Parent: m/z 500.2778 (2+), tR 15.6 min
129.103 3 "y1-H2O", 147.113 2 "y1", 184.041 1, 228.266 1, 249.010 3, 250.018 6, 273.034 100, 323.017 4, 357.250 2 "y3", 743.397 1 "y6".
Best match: KQEQEPLK (highly likely, 90%)
Modifications: none
Elemental formula: C43H74N12O15
Theoretical neutral mass: 998.5397 Da
Cleavages seen: 3 of 7
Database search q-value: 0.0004
Precursor neutral mass: 998.541 Da
Order not shown by the fragments: K1-Q2, E3-E5, P6-L7

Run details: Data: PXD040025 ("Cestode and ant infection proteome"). Material from Temnothorax nylanderi was analysed. Proteins were subjected to digestion with trypsin. Fragment spectra were generated by HCD and measured on Q Exactive HF.